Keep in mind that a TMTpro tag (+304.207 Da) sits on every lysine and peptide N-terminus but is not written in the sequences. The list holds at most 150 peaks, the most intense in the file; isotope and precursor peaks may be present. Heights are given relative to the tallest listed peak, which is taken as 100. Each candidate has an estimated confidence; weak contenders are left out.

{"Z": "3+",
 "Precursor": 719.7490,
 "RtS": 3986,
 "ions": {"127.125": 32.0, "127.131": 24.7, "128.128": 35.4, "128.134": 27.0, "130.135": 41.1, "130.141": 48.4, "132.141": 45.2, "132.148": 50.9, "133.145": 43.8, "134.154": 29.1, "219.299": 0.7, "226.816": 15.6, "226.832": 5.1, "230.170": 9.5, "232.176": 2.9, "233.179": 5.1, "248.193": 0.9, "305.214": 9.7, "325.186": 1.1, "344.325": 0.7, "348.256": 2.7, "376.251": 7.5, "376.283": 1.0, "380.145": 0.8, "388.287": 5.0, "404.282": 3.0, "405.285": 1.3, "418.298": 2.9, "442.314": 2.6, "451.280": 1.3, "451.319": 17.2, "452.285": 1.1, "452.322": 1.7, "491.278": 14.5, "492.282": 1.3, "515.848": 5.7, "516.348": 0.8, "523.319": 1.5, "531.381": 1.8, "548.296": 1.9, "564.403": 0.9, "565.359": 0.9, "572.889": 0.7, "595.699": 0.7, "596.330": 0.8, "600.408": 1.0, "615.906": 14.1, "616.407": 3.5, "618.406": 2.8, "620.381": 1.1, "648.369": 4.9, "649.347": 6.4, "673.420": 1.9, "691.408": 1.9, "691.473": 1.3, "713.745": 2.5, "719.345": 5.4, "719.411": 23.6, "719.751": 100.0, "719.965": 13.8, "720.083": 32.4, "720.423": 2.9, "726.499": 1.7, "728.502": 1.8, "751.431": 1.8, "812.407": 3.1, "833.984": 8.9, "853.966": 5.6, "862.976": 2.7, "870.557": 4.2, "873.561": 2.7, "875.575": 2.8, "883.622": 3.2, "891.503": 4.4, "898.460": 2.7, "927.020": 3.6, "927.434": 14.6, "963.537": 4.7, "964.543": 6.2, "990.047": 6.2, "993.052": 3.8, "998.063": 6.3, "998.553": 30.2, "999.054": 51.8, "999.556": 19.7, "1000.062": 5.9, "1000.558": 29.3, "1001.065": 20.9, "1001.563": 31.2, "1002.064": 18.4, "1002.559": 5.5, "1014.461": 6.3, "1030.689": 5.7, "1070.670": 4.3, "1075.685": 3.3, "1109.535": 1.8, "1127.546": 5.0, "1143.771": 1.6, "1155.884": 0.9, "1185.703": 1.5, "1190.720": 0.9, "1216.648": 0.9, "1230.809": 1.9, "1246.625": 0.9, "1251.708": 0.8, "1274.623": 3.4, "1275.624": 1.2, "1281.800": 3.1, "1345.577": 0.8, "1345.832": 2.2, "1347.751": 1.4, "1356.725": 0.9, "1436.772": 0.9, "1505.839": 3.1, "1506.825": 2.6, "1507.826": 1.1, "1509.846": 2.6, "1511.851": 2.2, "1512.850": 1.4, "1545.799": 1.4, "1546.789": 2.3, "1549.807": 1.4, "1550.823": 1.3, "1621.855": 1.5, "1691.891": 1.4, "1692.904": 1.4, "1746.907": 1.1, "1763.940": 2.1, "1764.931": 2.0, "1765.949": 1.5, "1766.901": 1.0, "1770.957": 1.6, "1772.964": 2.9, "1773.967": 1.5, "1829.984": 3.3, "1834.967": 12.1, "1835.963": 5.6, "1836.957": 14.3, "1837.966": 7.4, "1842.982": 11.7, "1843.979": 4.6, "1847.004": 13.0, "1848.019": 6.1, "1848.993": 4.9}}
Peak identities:
- y1 +K, 451.32
- y2 +K, 883.62
- y2^2+, 442.31
- y3 +F, 1030.69
- y3^2+, 515.85
- y4 +I, 1143.77
- y5 +S, 1230.81
- y5^2+, 615.91
- y6 +D, 1345.83
- y6^2+, 673.42
- y9^2+ +GTY, 833.98
- y10^2+ +D, 891.50
- b1 +A, 376.25
- b2 +D, 491.28
- b3 +G, 548.30
- b4 +T, 649.35
- b5 +Y, 812.41
- b6 +D, 927.43
- b7 +S, 1014.46
- b8 +I, 1127.55
- b9 +F, 1274.62
- b10^2+ +K, 853.97
- b8-H2O, 1109.54
- a1, 348.26
- a9, 1246.63
- prec-H2O^3+, 713.75
- prec^3+, 719.75
- internal TYD, 380.15
- tag ion, 305.21
- tag reporter, 127.13
- tag reporter, 127.13
- tag reporter, 128.13
- tag reporter, 128.13
- tag reporter, 130.14
- tag reporter, 130.14
- tag reporter, 132.14
- tag reporter, 132.15
- tag reporter, 133.15
- tag reporter, 134.15
- y1 M+1, 452.32
- b2 M+1, 492.28
- y3^2+ M+1, 516.35
- y5^2+ M+1, 616.41
- prec^3+ M+1, 720.08
- prec^3+ M+2, 720.42
- b9 M+1, 1275.62
Best candidate: ADGTYDSIFKK (prob. 99%)
Modified residues: only the fixed ones | Molecular formula: C80[13C]21H160N16[15N]6O28 | Precursor error: -2.2 ppm | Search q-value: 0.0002 | Order taken from the database: none

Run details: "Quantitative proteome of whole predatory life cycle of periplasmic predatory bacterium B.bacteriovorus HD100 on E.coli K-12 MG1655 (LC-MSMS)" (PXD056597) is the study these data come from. Sampled organism(s): Bdellovibrio bacteriovorus HD100. Sample conditions: strain: HD100 and K-12 MG1655; material: cell pellet; genotype: wild type; medium: Ca/HEPES buffer. enzyme=trypsin. The instrument used was Orbitrap Fusion Lumos.